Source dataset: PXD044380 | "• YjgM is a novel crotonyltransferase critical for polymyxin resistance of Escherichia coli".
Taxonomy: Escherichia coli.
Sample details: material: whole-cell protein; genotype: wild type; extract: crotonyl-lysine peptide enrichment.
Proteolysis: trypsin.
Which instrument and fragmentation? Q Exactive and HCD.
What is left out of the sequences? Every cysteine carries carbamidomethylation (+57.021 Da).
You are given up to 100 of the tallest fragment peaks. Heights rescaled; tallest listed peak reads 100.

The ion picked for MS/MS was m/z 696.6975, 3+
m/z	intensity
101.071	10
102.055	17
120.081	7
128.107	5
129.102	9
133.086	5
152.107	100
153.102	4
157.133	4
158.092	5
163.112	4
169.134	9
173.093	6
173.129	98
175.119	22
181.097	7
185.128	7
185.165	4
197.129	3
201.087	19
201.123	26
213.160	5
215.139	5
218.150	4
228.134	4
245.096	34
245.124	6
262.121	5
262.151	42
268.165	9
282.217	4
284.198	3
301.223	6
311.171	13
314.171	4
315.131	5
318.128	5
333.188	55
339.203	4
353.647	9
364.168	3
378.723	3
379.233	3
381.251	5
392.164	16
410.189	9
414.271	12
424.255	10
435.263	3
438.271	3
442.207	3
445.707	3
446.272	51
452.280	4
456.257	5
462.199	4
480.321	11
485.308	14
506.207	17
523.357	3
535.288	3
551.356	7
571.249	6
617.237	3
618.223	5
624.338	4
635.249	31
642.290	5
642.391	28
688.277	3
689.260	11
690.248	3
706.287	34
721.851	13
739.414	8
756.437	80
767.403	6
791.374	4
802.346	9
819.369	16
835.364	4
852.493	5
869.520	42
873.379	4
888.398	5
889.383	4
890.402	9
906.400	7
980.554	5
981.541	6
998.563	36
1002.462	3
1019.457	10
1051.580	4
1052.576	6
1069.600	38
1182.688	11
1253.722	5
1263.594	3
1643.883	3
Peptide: TVPM(+15.99)FNEALAELNK(+68.03)IASR
Certainty: 98%
Formula: C92H150N24O29S | Calculated monoisotopic mass: 2087.0721 Da | Matched intensity: 68% | Neutral mass: 2087.071 Da | Residues the ladder does not order: T1-V2, P3-M4, F5-E7
Fragment matches:
m/z 173.129: a2
m/z 756.437: y6
m/z 333.188: y3
m/z 446.272: y4
m/z 262.151: y2
m/z 869.520: y7
m/z 1069.600: y9
m/z 998.563: y8
m/z 706.287: internal PM(+15.99)FNEA
m/z 245.096: internal PM(+15.99)
m/z 635.249: internal PM(+15.99)FNE
m/z 642.391: y5
m/z 201.123: b2
m/z 175.119: y1
m/z 201.087: internal EA
m/z 102.055: immonium E
m/z 506.207: internal PM(+15.99)FN
m/z 392.164: internal PM(+15.99)F
m/z 311.171: internal NK(+68.03)
m/z 1182.688: y10
m/z 424.255: internal LNK(+68.03)
m/z 169.134: internal VP-CO
m/z 739.414: y6-NH3
m/z 906.400: b8
m/z 120.081: immonium F
m/z 185.128: internal AL
m/z 245.124: y2-NH3
m/z 1052.576: y9-NH3
m/z 173.093: internal EA-CO
m/z 981.541: y8-NH3
m/z 888.398: b8-H2O
m/z 381.251: internal K(+68.03)IA
m/z 852.493: y7-NH3
m/z 1253.722: y11
m/z 158.092: y1-NH3
m/z 980.554: y8-H2O
m/z 315.131: internal NEA
m/z 835.364: b7
m/z 1051.580: y9-H2O
m/z 314.171: internal EAL
m/z 228.134: internal LN
m/z 157.133: internal AL-CO
m/z 462.199: internal FNEA
m/z 889.383: b8-NH3
m/z 1643.883: y14
m/z 1002.462: b9-NH3
m/z 197.129: internal VP
m/z 378.723: y6(2+)
m/z 435.263: y7(2+)